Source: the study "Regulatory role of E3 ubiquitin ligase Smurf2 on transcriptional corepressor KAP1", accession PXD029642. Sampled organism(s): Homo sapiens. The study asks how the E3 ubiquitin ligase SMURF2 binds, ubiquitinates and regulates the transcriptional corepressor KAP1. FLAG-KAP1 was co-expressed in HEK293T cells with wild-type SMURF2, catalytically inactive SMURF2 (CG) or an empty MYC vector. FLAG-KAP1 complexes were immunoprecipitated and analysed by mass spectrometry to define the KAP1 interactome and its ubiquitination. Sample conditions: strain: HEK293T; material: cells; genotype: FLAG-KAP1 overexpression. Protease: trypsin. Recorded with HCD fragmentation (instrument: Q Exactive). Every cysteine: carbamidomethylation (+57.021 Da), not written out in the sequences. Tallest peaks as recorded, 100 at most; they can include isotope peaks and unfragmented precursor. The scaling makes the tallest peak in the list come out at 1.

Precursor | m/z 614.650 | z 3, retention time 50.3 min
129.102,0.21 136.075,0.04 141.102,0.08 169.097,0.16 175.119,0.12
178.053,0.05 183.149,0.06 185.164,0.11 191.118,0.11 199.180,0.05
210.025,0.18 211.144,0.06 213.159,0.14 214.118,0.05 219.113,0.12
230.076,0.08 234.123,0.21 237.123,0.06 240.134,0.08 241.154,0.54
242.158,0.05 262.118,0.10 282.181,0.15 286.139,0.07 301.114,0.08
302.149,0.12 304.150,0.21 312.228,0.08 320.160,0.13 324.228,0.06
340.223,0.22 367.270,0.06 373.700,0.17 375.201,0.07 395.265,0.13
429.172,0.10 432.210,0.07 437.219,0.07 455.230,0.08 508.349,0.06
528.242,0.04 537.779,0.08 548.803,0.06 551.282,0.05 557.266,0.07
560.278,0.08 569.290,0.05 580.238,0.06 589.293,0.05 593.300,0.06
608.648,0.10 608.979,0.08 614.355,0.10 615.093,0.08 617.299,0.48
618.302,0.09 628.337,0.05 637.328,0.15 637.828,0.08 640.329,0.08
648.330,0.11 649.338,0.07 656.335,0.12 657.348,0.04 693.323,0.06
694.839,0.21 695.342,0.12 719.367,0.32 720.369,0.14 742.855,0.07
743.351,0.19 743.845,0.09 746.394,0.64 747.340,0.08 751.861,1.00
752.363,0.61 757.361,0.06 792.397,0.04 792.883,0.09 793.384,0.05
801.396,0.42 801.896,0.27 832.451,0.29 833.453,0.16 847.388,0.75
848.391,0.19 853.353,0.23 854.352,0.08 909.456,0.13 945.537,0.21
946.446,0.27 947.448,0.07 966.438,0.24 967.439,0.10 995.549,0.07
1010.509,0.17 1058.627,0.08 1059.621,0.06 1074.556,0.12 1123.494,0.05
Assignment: [Formyl]-VLVNDAQKVTEGQQER (moderate, 80%); else none of these (very low, 20%)
Precursor neutral mass: 1840.928 Da
Ion assignments: 175.12 y1; 560.28 y4; 617.30 y5; 847.39 y7; 1074.56 y9; 537.78 y9^2+; 637.33 y11^2+; 694.84 y12^2+; 751.86 y13^2+; 801.40 y14^2+; 241.15 b2; 340.22 b3; 569.29 b5; 640.33 b6; 995.55 b9; 548.80 b10^2+; 593.30 y10-NH3^2+; 742.86 y13-H2O^2+; 743.35 y13-NH3^2+; 792.40 y14-H2O^2+; 792.88 y14-NH3^2+; 551.28 b5-H2O; 213.16 a2; 312.23 a3; 608.65 p-H2O^3+; 214.12 int(VN); 230.08 int(ND); 301.11 int(NDA); 429.17 int(NDAQ); 242.16 b2 13C; 608.98 p-H2O^3+ 13C; 618.30 y5 13C; 637.83 y11^2+ 13C; 695.34 y12^2+ 13C; 752.36 y13^2+ 13C; 793.38 y14-NH3^2+ 13C; 801.90 y14^2+ 13C; 848.39 y7 13C